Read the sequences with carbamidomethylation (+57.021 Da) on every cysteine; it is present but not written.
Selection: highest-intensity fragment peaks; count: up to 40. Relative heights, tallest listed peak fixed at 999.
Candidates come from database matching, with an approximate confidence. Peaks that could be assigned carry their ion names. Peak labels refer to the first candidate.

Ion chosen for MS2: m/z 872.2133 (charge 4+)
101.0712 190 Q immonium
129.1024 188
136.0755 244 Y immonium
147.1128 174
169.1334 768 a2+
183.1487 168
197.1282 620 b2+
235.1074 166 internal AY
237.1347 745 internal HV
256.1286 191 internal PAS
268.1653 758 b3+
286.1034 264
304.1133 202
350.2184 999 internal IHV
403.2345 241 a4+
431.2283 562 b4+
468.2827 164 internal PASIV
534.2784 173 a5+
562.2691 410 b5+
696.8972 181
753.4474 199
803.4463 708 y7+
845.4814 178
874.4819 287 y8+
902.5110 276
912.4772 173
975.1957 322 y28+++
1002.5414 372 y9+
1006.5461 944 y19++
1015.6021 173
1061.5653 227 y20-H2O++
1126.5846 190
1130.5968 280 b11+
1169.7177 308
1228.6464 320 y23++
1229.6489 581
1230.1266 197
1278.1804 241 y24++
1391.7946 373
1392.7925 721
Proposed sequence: PVAYMPASIVTSQQPAGHAIHVVQQAPTVTMVR isolated at M+1 [high, 90%]
PTMs: none
Chemical formula: C154H250N44O44S2
Organism: Homo sapiens
Precursor neutral mass: 3484.824 Da (M+1 peak)
Stretches of unproven order: P1-V2, P6-I9, S12-Q14, P15-Q24, P27-R33

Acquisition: Sampled organism(s): Homo sapiens. Recorded for this sample: material: cell line; strain: DOV13. Digestion was done with trypsin. Fragment ions were generated by HCD.